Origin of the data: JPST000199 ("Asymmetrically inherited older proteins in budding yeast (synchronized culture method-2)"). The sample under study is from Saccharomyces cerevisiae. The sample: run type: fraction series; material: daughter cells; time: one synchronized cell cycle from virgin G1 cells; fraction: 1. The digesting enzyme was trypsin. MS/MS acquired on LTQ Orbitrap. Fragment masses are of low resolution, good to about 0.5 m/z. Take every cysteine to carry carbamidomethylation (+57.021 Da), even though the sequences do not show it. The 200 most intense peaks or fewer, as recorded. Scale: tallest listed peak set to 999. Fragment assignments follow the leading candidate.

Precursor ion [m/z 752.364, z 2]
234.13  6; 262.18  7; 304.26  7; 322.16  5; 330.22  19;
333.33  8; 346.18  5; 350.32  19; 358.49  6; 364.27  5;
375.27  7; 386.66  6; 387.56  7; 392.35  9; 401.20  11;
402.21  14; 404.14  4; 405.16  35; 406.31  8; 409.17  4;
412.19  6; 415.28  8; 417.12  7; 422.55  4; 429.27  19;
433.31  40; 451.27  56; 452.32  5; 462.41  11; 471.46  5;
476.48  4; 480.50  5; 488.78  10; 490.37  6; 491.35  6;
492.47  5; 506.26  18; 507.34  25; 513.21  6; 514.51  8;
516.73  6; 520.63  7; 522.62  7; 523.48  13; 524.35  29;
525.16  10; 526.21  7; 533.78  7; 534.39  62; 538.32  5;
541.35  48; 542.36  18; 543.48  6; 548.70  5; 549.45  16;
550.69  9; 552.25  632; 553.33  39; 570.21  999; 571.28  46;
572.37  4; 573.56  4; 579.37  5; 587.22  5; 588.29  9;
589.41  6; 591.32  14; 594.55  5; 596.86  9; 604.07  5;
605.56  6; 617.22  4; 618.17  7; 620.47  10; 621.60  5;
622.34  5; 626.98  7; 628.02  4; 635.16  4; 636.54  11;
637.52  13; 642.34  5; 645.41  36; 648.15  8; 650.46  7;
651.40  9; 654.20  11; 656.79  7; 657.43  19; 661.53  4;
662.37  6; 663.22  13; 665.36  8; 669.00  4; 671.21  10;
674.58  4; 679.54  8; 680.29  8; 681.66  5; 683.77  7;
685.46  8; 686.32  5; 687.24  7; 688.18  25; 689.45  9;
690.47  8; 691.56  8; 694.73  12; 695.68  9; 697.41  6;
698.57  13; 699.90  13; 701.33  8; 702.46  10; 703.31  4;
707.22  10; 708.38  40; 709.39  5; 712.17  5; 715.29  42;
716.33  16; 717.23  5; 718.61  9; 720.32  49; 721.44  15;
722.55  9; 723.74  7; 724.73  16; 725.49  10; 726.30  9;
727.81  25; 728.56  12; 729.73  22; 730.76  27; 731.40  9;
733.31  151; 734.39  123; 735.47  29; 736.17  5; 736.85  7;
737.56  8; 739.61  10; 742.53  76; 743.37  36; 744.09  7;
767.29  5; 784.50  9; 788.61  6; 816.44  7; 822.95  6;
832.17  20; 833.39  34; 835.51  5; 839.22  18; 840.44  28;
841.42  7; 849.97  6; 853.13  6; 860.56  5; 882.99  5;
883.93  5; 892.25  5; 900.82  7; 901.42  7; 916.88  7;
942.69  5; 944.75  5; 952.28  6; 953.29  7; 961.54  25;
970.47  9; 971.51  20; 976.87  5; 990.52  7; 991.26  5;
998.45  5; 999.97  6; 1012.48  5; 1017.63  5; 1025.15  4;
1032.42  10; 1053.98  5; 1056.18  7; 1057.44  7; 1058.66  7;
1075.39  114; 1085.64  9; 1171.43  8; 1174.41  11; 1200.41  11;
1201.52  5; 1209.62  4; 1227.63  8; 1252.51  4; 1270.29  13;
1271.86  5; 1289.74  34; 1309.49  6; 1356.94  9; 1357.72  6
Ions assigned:
720.32: y6
833.39: y7
961.54: y8
1075.39: y9
1289.74: y11
645.41: y11^2
721.44: y6 iso1
Best candidate: DVDVNQLEEEVSK, fairly high
Mods: none | Calculated mass: 1502.7100 Da | Backbone bonds with an ion: 5 of 12 | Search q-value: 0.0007 | Taxon: Saccharomyces cerevisiae | Precursor neutral mass: 1502.713 Da | Residues the ladder does not order: D1-V2, D3-V4, E8-K13